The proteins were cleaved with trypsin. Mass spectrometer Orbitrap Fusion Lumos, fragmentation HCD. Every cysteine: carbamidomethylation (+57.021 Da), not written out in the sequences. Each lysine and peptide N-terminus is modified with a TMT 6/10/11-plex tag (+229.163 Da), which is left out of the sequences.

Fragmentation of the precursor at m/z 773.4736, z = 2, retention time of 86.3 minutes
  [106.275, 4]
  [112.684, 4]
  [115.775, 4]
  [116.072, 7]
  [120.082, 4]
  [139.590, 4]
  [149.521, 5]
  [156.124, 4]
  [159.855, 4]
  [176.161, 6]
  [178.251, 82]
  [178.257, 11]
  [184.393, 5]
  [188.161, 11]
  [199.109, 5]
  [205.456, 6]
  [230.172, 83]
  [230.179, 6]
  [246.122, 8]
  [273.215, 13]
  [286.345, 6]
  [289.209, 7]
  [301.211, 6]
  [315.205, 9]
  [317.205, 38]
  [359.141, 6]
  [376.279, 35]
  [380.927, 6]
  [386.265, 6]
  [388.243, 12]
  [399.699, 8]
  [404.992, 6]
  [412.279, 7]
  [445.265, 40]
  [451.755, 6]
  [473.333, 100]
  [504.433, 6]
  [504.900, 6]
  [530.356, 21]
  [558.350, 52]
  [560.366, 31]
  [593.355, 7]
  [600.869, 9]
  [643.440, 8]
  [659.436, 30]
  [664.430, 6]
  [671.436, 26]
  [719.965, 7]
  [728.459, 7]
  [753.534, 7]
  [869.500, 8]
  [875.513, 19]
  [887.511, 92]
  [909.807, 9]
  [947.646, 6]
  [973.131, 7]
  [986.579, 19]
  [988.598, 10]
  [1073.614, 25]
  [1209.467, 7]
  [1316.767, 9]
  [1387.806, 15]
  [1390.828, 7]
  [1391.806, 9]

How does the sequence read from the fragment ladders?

The neutral mass is 1544.933 Da for the 2+ precursor at m/z 773.4736.

With water plus a proton (19.018) as the starting point, the y ladder from the C-terminus reads:
y1 376.279: +357.261 = K(+229.16)
y2 473.333: +97.054 = P
y3 560.366: +87.033 = S
y4 659.436: +99.070 = V
y6 875.513: +216.077 = possibly D + T, or E + S (order not shown)
y7 988.598: +113.085 = L/I
Remaining mass between the last y ion and MH+: 557.34 = a gap, left open

b ions read from the N-terminal end; the starting point is a proton (1.007):
b1 317.205: +316.198 = S with the terminal +229.16
b2 388.243: +71.038 = A
b3 445.265: +57.022 = G
b4 558.350: +113.085 = L/I
b5 671.436: +113.086 = L/I
b7 887.511: +216.075 = possibly D + T, or E + S (order not shown)
b8 986.579: +99.068 = V
b9 1073.614: +87.035 = S
From the last b ion up to MH+ less water: 454.32 = possibly K(+229.16) + P (order not shown)

Together the steps give SAGLL<216.075>VSPK, with each open stretch written as its mass. I and L are not distinguished.

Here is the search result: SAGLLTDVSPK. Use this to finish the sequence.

The gap of 216.075 is TD, calculated 216.075.
Whole peptide: calculated 1544.918 Da, measured 1544.933.

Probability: 99%
Fragment annotation: 230.172 [intact tag], 289.209 [a1], 317.205 [b1], 376.279 [y1], 388.243 [b2], 445.265 [b3], 473.333 [y2], 530.356 [a4], 558.350 [b4], 560.366 [y3], 643.440 [a5], 659.436 [y4], 671.436 [b5], 869.500 [b7-H2O], 875.513 [y6], 887.511 [b7], 986.579 [b8], 988.598 [y7], 1073.614 [b9]